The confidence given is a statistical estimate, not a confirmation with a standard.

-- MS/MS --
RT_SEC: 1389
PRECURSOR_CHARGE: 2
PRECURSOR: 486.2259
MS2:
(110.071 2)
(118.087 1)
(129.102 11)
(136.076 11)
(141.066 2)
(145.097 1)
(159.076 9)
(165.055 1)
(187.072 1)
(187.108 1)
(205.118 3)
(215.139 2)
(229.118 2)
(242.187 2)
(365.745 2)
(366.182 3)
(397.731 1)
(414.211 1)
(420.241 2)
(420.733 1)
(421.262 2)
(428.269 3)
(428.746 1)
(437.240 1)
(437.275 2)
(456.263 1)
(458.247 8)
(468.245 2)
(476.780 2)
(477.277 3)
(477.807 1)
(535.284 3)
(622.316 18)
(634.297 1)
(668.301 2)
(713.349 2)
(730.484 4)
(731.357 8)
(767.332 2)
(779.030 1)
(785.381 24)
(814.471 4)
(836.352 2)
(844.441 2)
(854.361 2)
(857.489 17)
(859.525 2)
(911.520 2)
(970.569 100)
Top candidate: DAYSRSSSV
P(correct): 99%
Modified residues: none | Mass error: +1.7 ppm | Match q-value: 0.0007 | From protein: Tuberin (TSC2, P49815) | Residues: 1331-1339 | Species: Homo sapiens | Neutral mass: 970.437 Da | Residues whose order the peaks leave open: D1-A2, R5-S7
Peak identities: y1 = 118.09, Imm-Y = 136.08, a2 = 159.08, b2 = 187.07, y2-H2O = 187.11, y2 = 205.12, y5 = 535.28, y6 = 622.32, b7 = 767.33, y7 = 785.38, b8-H2O = 836.35, b8 = 854.36

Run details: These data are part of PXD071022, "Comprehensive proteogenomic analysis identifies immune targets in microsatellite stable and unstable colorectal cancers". The biological material was derived from Homo sapiens. Recorded for this sample: material: primary tumor tissue (colon); clinical group: colorectal adenocarcinoma; extract: HLA class I peptides (W6/32 immunoprecipitation). These peptides were analyzed without prior protease digestion. The instrument used was Orbitrap Ascend.